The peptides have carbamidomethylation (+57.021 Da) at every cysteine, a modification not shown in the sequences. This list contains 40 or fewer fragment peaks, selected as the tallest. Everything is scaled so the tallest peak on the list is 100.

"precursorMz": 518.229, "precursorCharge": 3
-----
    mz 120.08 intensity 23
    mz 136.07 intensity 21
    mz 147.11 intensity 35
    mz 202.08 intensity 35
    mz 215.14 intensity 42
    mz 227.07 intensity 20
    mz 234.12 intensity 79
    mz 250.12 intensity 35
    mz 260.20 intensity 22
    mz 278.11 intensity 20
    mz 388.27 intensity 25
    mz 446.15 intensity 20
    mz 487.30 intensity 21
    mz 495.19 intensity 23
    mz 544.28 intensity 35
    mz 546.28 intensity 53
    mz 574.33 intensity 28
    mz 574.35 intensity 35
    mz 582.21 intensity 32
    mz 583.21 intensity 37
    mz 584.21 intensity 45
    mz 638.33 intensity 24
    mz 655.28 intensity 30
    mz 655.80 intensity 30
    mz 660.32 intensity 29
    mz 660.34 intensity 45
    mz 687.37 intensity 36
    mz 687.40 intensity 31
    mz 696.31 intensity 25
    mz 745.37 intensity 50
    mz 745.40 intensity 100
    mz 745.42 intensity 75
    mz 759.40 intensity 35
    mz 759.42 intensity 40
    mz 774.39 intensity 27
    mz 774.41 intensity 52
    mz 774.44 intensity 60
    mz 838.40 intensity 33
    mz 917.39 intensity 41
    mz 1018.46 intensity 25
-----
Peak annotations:
147.11	y1+
260.20	y2+
574.33	y4+
745.40	y6+
202.08	b2+
446.15	b4+
Match: SNEDQSM[Oxidation]GNWQIK
Probability: 0.99
Chemical formula: C63H97N19O25S | Share of listed intensity explained: 16% | Cleavages seen: 6 of 12 | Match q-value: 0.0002 | Protein's organism: Homo sapiens | Order not fixed by the main ion series: S1-N2, E3-D4, Q5-M7, G8-N9, W10-Q11

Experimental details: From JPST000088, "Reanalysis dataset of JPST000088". The biological source of the sample is Homo sapiens. Proteolysis was carried out with trypsin. Instrument: TripleTOF 5600.